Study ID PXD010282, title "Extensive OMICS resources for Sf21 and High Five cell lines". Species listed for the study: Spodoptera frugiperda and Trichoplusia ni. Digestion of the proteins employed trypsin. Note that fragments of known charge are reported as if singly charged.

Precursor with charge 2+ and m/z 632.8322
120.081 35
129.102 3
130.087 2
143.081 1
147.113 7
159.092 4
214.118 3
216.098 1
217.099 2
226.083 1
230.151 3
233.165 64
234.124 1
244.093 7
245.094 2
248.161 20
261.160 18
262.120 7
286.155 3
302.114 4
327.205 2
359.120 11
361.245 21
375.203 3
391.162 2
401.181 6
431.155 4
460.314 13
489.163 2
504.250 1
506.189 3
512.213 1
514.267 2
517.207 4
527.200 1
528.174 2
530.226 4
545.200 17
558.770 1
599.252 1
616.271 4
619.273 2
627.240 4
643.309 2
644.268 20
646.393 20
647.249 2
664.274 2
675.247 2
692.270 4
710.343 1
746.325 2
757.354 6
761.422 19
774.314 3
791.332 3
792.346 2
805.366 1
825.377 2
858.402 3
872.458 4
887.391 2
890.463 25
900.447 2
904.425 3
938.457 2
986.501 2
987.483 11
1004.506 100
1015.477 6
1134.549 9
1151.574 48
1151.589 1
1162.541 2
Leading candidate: IFNEDWVITK, 0.99
Modified residues: none | Theoretical neutral mass: 1263.6499 Da | Precursor error: -0.1 ppm | Matched intensity: 84% | Backbone bonds with an ion: 9 of 9 | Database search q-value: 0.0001 | Species: Trichoplusia ni | Precursor neutral mass: 1263.650 Da | Order not fixed by the main ion series: none
Assignments: 120.081 Imm-F; 129.102 y1-H2O; 130.087 y1-NH3; 147.113 y1; 159.092 Imm-W; 216.098 internal-NE-CO; 226.083 internal-NE-H2O; 230.151 y2-H2O; 233.165 a2; 234.124 internal-FN-CO; 244.093 internal-NE; 248.161 y2; 261.160 b2; 262.120 internal-FN; 286.155 internal-WV; 302.114 internal-DW; 359.120 internal-NED; 361.245 y3; 375.203 b3; 391.162 internal-FNE; 401.181 internal-DWV; 431.155 internal-EDW; 460.314 y4; 504.250 b4; 506.189 internal-FNED; 514.267 internal-DWVI; 530.226 internal-EDWV; 545.200 internal-NEDW; 619.273 b5; 646.393 y5; 761.422 y6; 872.458 y7-H2O; 887.391 b7-NH3; 890.463 y7; 904.425 b7; 986.501 y8-H2O; 987.483 y8-NH3; 1004.506 y8; 1134.549 y9-NH3; 1151.574 y9